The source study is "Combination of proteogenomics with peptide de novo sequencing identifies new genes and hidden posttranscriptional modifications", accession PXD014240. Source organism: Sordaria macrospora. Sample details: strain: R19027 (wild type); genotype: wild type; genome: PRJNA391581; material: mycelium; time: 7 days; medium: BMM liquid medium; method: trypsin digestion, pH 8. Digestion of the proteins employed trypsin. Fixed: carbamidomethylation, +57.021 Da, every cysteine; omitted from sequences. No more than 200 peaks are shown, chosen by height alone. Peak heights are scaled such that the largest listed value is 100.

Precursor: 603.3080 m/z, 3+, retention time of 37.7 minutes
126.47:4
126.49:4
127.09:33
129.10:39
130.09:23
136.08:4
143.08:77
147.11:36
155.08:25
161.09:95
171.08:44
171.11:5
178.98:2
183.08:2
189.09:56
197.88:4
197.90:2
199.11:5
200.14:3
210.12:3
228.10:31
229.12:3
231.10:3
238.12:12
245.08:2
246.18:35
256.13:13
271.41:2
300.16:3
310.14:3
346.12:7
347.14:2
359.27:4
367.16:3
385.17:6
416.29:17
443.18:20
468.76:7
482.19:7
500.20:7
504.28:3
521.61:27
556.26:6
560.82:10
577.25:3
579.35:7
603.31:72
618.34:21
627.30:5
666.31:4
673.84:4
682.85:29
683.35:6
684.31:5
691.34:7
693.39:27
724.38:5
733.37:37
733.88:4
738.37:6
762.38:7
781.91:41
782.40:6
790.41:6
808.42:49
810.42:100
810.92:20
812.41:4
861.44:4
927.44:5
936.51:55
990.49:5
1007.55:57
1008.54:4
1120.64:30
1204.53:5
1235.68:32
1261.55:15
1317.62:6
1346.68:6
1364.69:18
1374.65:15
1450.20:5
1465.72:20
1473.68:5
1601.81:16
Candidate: STGPTEDLAKDNYGLVK
Assignment confidence: 99%
Modifications: none
Chemical formula: C78H126N20O29
Error: +1.2 ppm
Intensity explained: 82%
Bonds covered: 15 of 16
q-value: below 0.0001
Protein's organism: Sordaria macrospora
Order not fixed by the main ion series: S1-T2
Annotation:
* 127.09 = internal-GP-28
* 129.10 = y(1)-18
* 130.09 = y(1)-17
* 136.08 = Imm-Y
* 147.11 = y(1)
* 155.08 = internal-GP
* 161.09 = a(2)
* 171.08 = b(2)-18
* 171.11 = internal-GL
* 189.09 = b(2)
* 199.11 = internal-PT
* 200.14 = internal-AK
* 228.10 = b(3)-18
* 229.12 = internal-DL
* 231.10 = internal-TE
* 238.12 = internal-TGP-18
* 245.08 = internal-ED
* 246.18 = y(2)
* 256.13 = internal-TGP
* 300.16 = internal-DLA
* 346.12 = internal-TED
* 359.27 = y(3)
* 385.17 = internal-GPTE
* 416.29 = y(4)
* 443.18 = internal-PTED
* 468.76 = y(8)^2
* 504.28 = y(9)^2
* 521.61 = y(14)^3
* 556.26 = internal-PTEDL
* 560.82 = y(10)^2
* 579.35 = y(5)
* 603.31 = prec^3
* 618.34 = y(11)^2
* 627.30 = internal-PTEDLA
* 682.85 = y(12)^2
* 683.35 = y(12)^2 13C
* 693.39 = y(6)
* 724.38 = y(13)-18^2
* 733.37 = y(13)^2
* 733.88 = y(13)^2 13C
* 781.91 = y(14)^2
* 790.41 = y(7)-18
* 808.42 = y(7)
* 810.42 = y(15)^2
* 810.92 = y(15)^2 13C
* 936.51 = y(8)
* 1007.55 = y(9)
* 1120.64 = y(10)
* 1235.68 = y(11)
* 1346.68 = y(12)-18
* 1364.69 = y(12)
* 1601.81 = y(15)-18